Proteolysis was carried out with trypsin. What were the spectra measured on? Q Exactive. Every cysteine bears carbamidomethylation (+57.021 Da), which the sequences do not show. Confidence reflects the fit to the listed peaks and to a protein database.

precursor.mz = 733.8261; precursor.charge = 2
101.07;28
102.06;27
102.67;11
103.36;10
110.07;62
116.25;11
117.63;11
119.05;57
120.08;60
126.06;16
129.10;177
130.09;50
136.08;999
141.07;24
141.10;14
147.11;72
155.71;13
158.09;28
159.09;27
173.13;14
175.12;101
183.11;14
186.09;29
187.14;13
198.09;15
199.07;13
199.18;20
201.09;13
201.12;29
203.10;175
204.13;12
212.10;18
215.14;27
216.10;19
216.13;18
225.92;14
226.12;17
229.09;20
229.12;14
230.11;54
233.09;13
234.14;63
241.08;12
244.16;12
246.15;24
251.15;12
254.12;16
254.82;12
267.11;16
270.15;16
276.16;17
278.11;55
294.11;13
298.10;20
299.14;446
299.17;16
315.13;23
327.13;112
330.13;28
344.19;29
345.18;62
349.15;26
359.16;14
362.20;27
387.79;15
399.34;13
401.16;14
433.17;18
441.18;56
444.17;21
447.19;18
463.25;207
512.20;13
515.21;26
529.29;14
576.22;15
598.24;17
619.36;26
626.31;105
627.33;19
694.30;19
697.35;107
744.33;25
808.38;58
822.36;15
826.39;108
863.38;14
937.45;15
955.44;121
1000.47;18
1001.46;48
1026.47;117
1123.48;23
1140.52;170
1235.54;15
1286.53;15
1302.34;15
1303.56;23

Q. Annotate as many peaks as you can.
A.
147.11	y1
234.14	y2
362.20	y3
463.25	y4
626.31	y5
697.35	y6
826.39	y7
955.44	y8
1026.47	y9
1140.52	y10
1303.56	y11
327.13	b2
441.18	b3
129.10	y1-H2O
130.09	y1-NH3
216.13	y2-H2O
344.19	y3-H2O
345.18	y3-NH3
808.38	y7-H2O
1123.48	y10-NH3
299.14	a2
158.09	internal NA-CO
186.09	internal NA
198.09	internal QS-H2O
201.09	internal AE
212.10	internal TQ-H2O
216.10	internal QS
230.11	internal TQ
278.11	internal YN
315.13	internal NAE
330.13	internal AEE
349.15	internal YNA
401.16	internal AEEA
444.17	internal NAEE
101.07	immonium Q
102.06	immonium E
136.08	immonium Y

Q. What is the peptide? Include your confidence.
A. YYNAEEAYTQSK - confident, 99%

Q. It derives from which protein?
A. RDH12 (MEDL_38747, A0A8S3T1H4), residues 89 to 100.

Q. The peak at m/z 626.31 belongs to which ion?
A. For m/z 626.31, the assignment is y5: the last 5 residues (YTQSK), charge 1+.

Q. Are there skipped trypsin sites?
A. No missed cleavages.

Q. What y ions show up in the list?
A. y1, y2, y3, y4, y5, y6, y7, y8, y9, y10 and y11.